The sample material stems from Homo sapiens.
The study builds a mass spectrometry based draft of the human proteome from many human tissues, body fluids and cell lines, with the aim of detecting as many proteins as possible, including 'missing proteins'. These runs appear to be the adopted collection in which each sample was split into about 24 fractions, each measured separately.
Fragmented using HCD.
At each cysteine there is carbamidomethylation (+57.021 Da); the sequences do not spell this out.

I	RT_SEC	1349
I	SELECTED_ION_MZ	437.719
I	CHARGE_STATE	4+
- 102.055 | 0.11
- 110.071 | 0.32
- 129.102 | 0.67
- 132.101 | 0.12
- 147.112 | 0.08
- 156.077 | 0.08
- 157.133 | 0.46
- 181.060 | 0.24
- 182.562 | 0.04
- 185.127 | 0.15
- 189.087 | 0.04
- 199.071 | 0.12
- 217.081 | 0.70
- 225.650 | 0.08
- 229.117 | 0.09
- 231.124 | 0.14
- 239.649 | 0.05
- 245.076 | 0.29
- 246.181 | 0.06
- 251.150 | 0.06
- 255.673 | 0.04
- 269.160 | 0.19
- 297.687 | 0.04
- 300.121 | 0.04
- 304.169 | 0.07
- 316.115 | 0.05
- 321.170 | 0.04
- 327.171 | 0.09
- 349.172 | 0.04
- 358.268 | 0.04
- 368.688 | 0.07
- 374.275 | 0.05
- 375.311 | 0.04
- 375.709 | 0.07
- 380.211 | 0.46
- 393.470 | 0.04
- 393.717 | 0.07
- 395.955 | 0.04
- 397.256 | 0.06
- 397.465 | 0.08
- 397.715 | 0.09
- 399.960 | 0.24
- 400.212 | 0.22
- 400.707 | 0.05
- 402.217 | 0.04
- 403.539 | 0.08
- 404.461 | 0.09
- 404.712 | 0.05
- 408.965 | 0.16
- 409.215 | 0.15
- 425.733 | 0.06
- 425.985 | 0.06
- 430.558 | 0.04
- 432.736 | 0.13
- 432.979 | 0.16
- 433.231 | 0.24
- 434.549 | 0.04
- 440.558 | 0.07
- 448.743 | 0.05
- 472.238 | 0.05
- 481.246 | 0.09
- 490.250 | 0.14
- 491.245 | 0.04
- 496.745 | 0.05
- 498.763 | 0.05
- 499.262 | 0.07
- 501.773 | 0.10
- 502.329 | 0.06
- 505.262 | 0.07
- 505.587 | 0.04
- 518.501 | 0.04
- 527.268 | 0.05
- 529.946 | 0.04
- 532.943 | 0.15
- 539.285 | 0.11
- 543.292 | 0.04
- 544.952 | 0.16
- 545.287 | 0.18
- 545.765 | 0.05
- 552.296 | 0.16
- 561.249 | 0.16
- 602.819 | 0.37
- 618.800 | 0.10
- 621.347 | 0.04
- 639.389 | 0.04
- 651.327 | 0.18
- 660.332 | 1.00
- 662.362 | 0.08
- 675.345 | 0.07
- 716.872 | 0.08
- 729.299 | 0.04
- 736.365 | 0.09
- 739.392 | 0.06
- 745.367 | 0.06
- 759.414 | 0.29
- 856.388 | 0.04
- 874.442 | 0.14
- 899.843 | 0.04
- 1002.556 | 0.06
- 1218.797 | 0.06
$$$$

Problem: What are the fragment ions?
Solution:
y11(2+)	660.332
a2	217.081
y1-H2O	129.102
y6(2+)	380.211
y10(2+)	602.819
y6	759.414
b2	245.076
y11-H2O(2+)	651.327
y9(2+)	552.296
y7	874.442
Imm-E	102.055
y8(2+)	501.773
y12(2+)	716.872
y5	662.362
y1	147.112
y11(3+)	440.558
y2	246.181
y4	502.329
b3	316.115
y3	374.275
y10(3+)	402.217
y9-H2O(2+)	543.292

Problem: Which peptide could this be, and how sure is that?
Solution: DEALDTTKDPCQKVK, near certain